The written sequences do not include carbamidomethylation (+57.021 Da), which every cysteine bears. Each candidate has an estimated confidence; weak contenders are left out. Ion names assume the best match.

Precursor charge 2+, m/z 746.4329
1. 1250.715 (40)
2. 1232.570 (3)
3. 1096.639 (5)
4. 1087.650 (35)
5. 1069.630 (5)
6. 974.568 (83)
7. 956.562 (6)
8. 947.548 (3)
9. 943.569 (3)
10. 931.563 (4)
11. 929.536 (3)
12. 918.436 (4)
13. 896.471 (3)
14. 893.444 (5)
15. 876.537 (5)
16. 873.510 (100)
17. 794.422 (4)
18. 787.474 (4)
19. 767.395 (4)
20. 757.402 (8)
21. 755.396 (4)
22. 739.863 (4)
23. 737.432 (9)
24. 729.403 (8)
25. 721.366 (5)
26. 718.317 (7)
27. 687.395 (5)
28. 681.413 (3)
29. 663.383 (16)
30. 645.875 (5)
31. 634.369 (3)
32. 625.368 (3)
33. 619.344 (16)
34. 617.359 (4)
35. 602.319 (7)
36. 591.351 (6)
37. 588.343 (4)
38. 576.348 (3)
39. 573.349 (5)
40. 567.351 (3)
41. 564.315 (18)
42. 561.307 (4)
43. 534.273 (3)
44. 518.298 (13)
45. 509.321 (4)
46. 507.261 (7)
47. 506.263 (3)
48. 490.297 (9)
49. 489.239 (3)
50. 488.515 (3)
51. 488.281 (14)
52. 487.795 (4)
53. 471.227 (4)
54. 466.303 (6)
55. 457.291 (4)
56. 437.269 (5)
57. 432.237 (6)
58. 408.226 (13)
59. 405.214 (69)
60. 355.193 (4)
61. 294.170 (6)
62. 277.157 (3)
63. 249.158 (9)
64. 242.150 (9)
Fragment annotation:
mz,ion
408.226,y3 +NFK
564.315,y5 +GV
663.383,y6 +V
974.568,y9 +TPI
1087.650,y10 +I
1250.715,y11 +Y
242.150,b2 +LQ
405.214,b3 +Y
518.298,b4 +I
619.344,b5 +T
277.157,y2-NH3
956.562,y9-H2O
602.319,b5-NH3
591.351,a5
737.432,parent-H2O(2+)
466.303,int. PIVGV
506.263,int. QYIT
Best hit: LQYITPIVGVNFK [99%]
Modified residues: none; Molecular formula: C72H114N16O18; Intensity explained: 52%; Cleavages seen: 7 of 12; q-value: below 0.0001; Source protein: Type IX secretion system membrane protein, PorP/SprF family (SAMN05444388_101236, A0A1M5G4C5); Neutral mass: 1490.851 Da; Residues the ladder does not order: L1-Q2, P6-I7, G9-V10, N11-K13

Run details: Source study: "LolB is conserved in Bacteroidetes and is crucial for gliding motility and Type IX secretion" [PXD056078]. The sample was sourced from Flavobacterium johnsoniae. Digestion was done with trypsin. The data come from timsTOF Pro.